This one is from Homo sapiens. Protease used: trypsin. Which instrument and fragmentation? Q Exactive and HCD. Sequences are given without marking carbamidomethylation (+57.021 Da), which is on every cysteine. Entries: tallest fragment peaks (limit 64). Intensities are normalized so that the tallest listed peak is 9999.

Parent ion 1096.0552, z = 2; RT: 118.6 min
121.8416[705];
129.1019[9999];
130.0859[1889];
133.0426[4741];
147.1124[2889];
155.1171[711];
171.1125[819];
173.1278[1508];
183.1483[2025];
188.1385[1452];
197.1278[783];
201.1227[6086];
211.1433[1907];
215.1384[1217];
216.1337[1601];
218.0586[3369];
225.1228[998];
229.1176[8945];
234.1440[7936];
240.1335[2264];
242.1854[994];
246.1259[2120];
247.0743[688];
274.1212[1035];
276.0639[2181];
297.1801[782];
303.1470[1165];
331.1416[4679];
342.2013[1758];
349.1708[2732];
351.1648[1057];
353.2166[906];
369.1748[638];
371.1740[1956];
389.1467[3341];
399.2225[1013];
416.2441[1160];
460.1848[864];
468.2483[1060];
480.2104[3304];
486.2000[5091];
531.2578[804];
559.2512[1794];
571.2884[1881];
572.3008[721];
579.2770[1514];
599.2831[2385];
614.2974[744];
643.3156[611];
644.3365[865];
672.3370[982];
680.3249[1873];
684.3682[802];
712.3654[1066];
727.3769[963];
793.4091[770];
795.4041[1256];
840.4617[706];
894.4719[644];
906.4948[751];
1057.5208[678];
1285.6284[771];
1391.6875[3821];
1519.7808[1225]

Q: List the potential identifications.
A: VELGCIKPLCDLLTVMDSK (confidence 99%)

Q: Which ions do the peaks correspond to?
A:
y_1+ 147.11
y_2+ 234.14
y_3+ 349.17
y_4+ 480.21
y_5+ 579.28
y_6+ 680.32
y_7+ 793.41
y_8+ 906.49
y_12+ 1391.69
y_13+ 1519.78
b_2+ 229.12
b_3+ 342.20
b_4+ 399.22
b_5+ 559.25
b_6+ 672.34
b_11+ 1285.63
b_11++ 643.32
y_1-H2O+ 129.10
y_1-NH3+ 130.09
y_2-H2O+ 216.13
a_2+ 201.12
a_5+ 531.26
LG internal 171.11
PL-CO internal 183.15
LT-H2O internal 197.13
PL internal 211.14
LT internal 215.14
GC internal 218.06
IK internal 242.19
CI-CO internal 246.13
MD internal 247.07
CI internal 274.12
CD internal 276.06
LGC internal 331.14
PLC internal 371.17
LCD internal 389.15
ELGC internal 460.18
PLCD internal 486.20
PLCDL internal 599.28
PLCDLL internal 712.37
immonium C(cam) 133.04